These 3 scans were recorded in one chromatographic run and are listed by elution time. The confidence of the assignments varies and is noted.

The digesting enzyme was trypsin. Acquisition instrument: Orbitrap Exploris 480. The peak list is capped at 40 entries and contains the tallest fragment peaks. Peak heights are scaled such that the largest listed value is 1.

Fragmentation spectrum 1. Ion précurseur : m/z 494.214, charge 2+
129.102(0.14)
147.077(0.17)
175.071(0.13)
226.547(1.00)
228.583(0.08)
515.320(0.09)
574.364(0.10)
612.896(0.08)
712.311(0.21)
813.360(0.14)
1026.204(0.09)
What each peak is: 129.10 (y1-18) | 147.08 (a2) | 175.07 (b2) | 712.31 (y6) | 813.36 (y7)
Best hit: SSTGC[+57.0215]FSNK
Reliability: 0.85

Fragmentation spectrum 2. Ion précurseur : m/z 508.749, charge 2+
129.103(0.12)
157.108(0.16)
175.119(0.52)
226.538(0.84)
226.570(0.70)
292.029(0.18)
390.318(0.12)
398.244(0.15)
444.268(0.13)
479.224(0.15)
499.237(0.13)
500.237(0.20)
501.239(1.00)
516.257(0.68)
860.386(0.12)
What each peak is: 157.11 (y1-18) | 175.12 (y1) | 499.24 (b4-17) | 500.24 (p-17^2) | 501.24 (y4) | 516.26 (b4) | 860.39 (y7)
Best hit: RPFDPNDR
Reliability: 0.75

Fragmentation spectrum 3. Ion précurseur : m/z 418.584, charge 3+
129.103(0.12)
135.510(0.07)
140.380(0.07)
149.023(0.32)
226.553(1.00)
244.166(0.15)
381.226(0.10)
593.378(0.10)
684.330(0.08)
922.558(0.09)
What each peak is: 129.10 (y1-18) | 244.17 (y2) | 381.23 (y3) | 593.38 (y5)
Best hit: KFGTINIVHPK
Reliability: 0.90